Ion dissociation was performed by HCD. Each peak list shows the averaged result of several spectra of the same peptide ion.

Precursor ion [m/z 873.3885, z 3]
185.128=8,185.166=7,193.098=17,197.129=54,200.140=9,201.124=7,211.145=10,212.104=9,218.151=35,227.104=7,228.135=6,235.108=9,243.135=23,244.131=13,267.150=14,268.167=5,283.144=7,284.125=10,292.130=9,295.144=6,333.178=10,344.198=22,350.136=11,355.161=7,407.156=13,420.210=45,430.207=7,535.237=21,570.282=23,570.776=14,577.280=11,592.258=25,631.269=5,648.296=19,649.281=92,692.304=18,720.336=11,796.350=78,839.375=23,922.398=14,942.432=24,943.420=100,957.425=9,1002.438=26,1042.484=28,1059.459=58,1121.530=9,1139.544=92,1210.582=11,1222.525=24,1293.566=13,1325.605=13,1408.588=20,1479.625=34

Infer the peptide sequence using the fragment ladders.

A precursor at m/z 873.3885 with charge 3+ means a neutral mass of 2617.144 Da.

y ladder, read from the C-terminal end, beginning with water plus a proton (19.018):
y2 218.151: +199.133 = a gap that could be A + K
y3 333.178: +115.027 = D
y4 420.210: +87.032 = S
y5 535.237: +115.027 = a mass that would fit D
y6 592.258: +57.021 = G
y7 649.281: +57.023 = G
y8 796.350: +147.069 = F
y9 943.420: +147.070 = F
y10 1042.484: +99.064 = V
y11 1139.544: +97.060 = P
y12 1210.582: +71.038 = A
y13 1325.605: +115.023 = D
Remainder from the last y ion to MH+: 1292.55 = residues left unassigned

b ladder, read from the N-terminal end, beginning with a proton (1.007):
b2 244.131: +243.124 = a gap that could be D + K, or R + S
b3 430.207: +186.076 = W
b4 577.280: +147.073 = F
b5 692.304: +115.024 = D
b6 839.375: +147.071 = F
b7 1002.438: +163.063 = Y
b8 1059.459: +57.021 = G
b9 1222.525: +163.066 = Y
b10 1293.566: +71.041 = A
b11 1408.588: +115.022 = D
b12 1479.625: +71.037 = A

Partial sequence: [243.124]WFDFYGYADAPVFFGG[115.027]SD[199.133].

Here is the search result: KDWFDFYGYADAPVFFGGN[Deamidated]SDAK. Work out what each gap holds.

Gap 243.124 -> KD (243.122)
Gap 115.027 -> N[Deamidated] (115.027)
Gap 199.133 -> AK (199.132)
The peptide's calculated mass is 2617.144 Da.

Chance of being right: 99%
Fragment matches:
943.420	y(9)
1139.544	y(11)
649.281	y(7)
796.350	y(8)
1059.459	b(8)
197.129	int PV
420.210	y(4)
218.151	y(2)
1479.625	b(12)
1042.484	y(10)
1002.438	b(7)
592.258	y(6)
1222.525	b(9)
839.375	b(6)
344.198	int PVF
535.237	y(5)
1408.588	b(11)
692.304	b(5)
267.150	int FF-CO
1293.566	b(10)
244.131	b(2)
1325.605	y(13)
407.156	int GYAD
350.136	int YAD
577.280	b(4)
1210.582	y(12)
333.178	y(3)
284.125	int DAP
200.140	y(2)-H2O
235.108	int YA
1121.530	y(11)-H2O
292.130	int GYA
201.124	y(2)-NH3
430.207	b(3)
227.104	b(2)-NH3
355.161	int ADAP
295.144	int FF
631.269	y(7)-H2O
268.167	int APV